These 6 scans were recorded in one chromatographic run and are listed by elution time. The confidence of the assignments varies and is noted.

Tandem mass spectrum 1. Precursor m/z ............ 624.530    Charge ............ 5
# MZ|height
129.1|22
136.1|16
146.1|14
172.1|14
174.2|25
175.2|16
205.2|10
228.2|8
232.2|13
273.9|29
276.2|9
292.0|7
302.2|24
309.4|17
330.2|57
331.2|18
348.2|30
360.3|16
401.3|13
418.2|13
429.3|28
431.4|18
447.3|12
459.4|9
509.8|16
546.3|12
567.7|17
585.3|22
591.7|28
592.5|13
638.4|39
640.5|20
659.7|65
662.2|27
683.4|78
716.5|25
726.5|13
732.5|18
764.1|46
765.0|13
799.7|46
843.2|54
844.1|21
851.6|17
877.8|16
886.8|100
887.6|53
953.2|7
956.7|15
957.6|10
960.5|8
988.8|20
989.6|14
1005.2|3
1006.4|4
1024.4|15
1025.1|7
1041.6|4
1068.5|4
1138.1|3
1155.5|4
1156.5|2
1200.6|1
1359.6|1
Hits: not identified

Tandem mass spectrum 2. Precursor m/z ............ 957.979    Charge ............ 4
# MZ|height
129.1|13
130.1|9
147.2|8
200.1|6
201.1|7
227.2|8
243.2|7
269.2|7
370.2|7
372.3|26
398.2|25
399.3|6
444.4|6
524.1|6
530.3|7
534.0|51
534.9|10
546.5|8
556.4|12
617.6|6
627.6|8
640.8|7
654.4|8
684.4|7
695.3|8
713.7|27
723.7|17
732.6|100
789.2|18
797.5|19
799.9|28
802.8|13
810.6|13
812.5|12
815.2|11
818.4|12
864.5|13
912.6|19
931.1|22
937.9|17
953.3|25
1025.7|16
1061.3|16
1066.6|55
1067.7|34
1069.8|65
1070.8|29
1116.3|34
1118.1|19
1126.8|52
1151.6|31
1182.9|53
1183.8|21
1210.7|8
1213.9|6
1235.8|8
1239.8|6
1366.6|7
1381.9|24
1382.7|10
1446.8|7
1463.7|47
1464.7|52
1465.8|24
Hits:
#1 VTINKQQNAESQGKAPEEQGLLPN[+0.9840]GEPSQHSSAPQK at M+1 - unlikely, 35%
#2 VTINKQQNAESQGKAPEEQGLLPNGEPSQHSSAPQK at M+2 - unlikely, 30%
#3 VTINKQQNAESQGKAPEEQ[+0.9840]GLLPNGEPSQHSSAPQK at M+1 - unlikely, 10%
#4 VTINKQQN[+0.9840]AESQGKAPEEQGLLPNGEPSQHSSAPQK at M+1 - unlikely, 5%
Peak labels (top candidate):
| m/z | ion |
|---|---|
| 129.1 | y1-H2O |
| 147.2 | y1 |
| 201.1 | b2 |
| 372.3 | y3 |
| 530.3 | y5 |
| 534.0 | y10 2+ |
| 556.4 | b5 |
| 617.6 | y6 |
| 713.7 | b20 3+ |
| 789.2 | b22 3+ or y15 2+ |
| 799.9 | b15 2+ |
| 812.5 | b7 |
| 864.5 | y8-H2O |
| 912.6 | b17 2+ |
| 953.3 | prec-H2O 4+ |
| 1025.7 | b29 3+ |
| 1066.6 | y10 |
| 1069.8 | b20 2+ |
| 1116.3 | y21 2+ |
| 1151.6 | y22 2+ |
| 1182.9 | b22 2+ |
| 1381.9 | b26 2+ |
| 1446.8 | y14-H2O |
| 1464.7 | y14 |
| 1465.8 | y14 M+1 |

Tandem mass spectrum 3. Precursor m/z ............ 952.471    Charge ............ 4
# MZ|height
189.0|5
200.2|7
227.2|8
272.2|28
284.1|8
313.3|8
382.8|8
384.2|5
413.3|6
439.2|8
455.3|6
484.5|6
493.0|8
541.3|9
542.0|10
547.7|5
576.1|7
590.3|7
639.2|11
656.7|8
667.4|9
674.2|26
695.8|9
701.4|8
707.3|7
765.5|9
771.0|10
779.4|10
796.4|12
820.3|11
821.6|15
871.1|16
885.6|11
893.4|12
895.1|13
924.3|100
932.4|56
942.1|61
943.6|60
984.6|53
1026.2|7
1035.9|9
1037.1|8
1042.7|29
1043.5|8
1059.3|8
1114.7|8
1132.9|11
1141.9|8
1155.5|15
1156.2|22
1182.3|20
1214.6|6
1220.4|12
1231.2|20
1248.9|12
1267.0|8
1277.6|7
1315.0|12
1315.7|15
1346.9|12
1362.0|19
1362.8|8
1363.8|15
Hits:
#1 TSTLTRPKVPPPAPPSKPKEAEEGPTGASESQDS[+79.9663]PR - likely, 80%
Peak labels:
| m/z | ion |
|---|---|
| 189.0 | b2 |
| 272.2 | y2 |
| 439.2 | y3 |
| 493.0 | b9 2+ |
| 541.3 | b10 2+ |
| 674.2 | b13 2+ |
| 771.0 | b15 2+ or b22 3+ |
| 885.6 | b8 |
| 984.6 | b9 |
| 1042.7 | b31 3+ |
| 1155.5 | b22 2+ |
| 1182.3 | y23-H3PO4 2+ or y22 2+ |
| 1214.6 | y11 |
| 1220.4 | b23 2+ |
| 1231.2 | y23 2+ |
| 1248.9 | b24 2+ |
| 1267.0 | y24 2+ |
| 1315.0 | y26-H3PO4 2+ or y25 2+ |
| 1346.9 | b13 |
| 1363.8 | y26 2+ |

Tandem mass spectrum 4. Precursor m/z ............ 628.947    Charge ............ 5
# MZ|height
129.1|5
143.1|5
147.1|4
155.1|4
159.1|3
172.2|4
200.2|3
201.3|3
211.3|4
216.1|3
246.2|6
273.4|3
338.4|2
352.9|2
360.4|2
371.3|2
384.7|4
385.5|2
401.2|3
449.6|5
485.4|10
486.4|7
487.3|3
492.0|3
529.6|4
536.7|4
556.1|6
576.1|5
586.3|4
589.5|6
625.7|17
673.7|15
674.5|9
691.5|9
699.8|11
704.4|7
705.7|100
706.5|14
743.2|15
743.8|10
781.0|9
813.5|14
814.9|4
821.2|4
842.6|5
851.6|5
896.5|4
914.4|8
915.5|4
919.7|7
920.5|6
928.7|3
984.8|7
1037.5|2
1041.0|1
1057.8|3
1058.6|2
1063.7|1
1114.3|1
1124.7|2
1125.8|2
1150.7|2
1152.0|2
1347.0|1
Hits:
#1 AASQGSDSPLLPAQ[+0.9840]RNSIPVSPVRPKPIEK - possible, 50%
#2 AASQGSDSPLLPAQRN[+0.9840]SIPVSPVRPKPIEK - possible, 45%
Peak labels (top candidate):
| m/z | ion |
|---|---|
| 129.1 | y1-H2O |
| 143.1 | b2 |
| 147.1 | y1 |
| 371.3 | y3-H2O |
| 485.4 | b6-NH3 |
| 576.1 | y10 2+ |
| 704.4 | b8 |
| 705.7 | y19 3+ |
| 743.2 | y20 3+ |
| 781.0 | y21 3+ |
| 813.5 | y22 3+ |
| 896.5 | b10-H2O |
| 914.4 | b10 |
| 915.5 | b10 M+1 |
| 1057.8 | y19 2+ |
| 1063.7 | y9 |
| 1124.7 | b12 |
| 1125.8 | b12 M+1 |
| 1150.7 | y10 |

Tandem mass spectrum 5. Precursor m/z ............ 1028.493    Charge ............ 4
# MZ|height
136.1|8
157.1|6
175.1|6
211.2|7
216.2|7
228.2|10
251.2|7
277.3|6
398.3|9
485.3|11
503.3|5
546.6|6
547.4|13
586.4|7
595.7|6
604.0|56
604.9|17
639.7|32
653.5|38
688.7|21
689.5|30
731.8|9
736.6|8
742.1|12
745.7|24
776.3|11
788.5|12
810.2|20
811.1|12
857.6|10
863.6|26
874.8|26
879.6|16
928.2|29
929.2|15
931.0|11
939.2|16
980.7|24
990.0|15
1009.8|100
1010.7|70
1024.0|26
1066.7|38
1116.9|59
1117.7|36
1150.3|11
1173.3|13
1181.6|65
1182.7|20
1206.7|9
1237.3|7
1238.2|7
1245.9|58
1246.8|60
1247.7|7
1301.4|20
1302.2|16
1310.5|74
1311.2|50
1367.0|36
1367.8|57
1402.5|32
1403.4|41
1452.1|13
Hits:
#1 ARFKVGESSEDVALEEETIYEN[+0.9840]EGFRPYAEDTLSAR at M+2 - possible, 55%
#2 ARFKVGESSEDVALEEETIYENEGFRPYAEDTLSAR at M+3 - unlikely, 30%
Peak labels (top candidate):
| m/z | ion |
|---|---|
| 136.1 | imm(Y) |
| 157.1 | y1-H2O |
| 175.1 | y1 |
| 211.2 | b2-NH3 |
| 228.2 | b2 |
| 485.3 | b4-H2O |
| 503.3 | b4 |
| 546.6 | b10 2+ |
| 547.4 | y5 |
| 604.0 | b11 2+ |
| 653.5 | b12 2+ |
| 688.7 | b13 2+ |
| 742.1 | y13 2+ |
| 788.5 | b7 |
| 810.2 | b15 2+ |
| 857.6 | b8-H2O |
| 939.2 | b17 2+ |
| 980.7 | b18-H2O 2+ |
| 1009.8 | y17 2+ |
| 1066.7 | y18 2+ |
| 1116.9 | y19 2+ |
| 1181.6 | y20 2+ |
| 1206.7 | b11 |
| 1237.3 | y21-H2O 2+ |
| 1245.9 | y33 3+ or y21 2+ |
| 1310.5 | y22 2+ |
| 1367.0 | y23 2+ |
| 1402.5 | y24 2+ |
| 1452.1 | y25 2+ |

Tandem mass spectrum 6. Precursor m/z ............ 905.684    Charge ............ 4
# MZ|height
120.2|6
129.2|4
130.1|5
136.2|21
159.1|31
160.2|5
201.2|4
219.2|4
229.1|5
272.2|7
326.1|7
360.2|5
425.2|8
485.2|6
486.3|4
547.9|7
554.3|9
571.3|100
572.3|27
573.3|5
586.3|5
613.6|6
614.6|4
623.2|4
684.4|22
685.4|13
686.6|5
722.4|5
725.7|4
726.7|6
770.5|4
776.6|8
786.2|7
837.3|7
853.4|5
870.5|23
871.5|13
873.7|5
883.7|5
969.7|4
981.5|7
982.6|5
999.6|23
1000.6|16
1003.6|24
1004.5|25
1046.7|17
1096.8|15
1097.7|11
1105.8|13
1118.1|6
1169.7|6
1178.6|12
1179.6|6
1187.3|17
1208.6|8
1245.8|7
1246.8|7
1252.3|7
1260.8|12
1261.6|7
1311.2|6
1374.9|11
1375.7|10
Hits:
#1 MSM[+15.9949]KEVDEQMLNVQNKNSSYFVEWIPNNVK at M+2 - probable, 85%
#2 M[+15.9949]SMKEVDEQMLNVQNKNSSYFVEWIPNNVK at M+2 - unlikely, 10%
Modifications: oxidation on M3 | Backbone bonds with an ion: 14 of 29
Peak labels (top candidate):
| m/z | ion |
|---|---|
| 120.2 | imm(F) |
| 129.2 | y1-H2O |
| 130.1 | y1-NH3 |
| 136.2 | imm(Y) |
| 159.1 | imm(W) |
| 201.2 | b2-H2O |
| 219.2 | b2 |
| 360.2 | y3 |
| 547.9 | b9 2+ |
| 554.3 | y5-NH3 |
| 571.3 | y5 |
| 572.3 | y5 M+1 |
| 623.2 | b5 |
| 684.4 | y6 |
| 722.4 | b6 |
| 776.6 | b13 2+ |
| 837.3 | b7 |
| 853.4 | y7-NH3 |
| 870.5 | y7 |
| 871.5 | y7 M+1 |
| 981.5 | y8-H2O |
| 982.6 | y8-H2O M+1 |
| 999.6 | y8 |
| 1000.6 | y8 M+1 |
| 1096.8 | b19-H2O 2+ |
| 1105.8 | b19 2+ |
| 1187.3 | b20 2+ |
| 1208.6 | b10-NH3 |
| 1245.8 | y10 |
| 1246.8 | y10 M+1 |
| 1260.8 | b21 2+ |
| 1374.9 | b23 2+ |

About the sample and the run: This one is from Homo sapiens. Conditions of this sample: strain: MDA-MB-231; material: cell lysate; treatment: plated on fibrillar type I collagen; time: 90 min on collagen; extract: anti-GFP immunoprecipitation (GFP-Trap), on-bead digest. The protein sample was treated with trypsin for digestion. Fragmentation by HCD; spectra measured on Orbitrap Fusion. Low-resolution MS/MS; allow 0.5 m/z on fragment masses.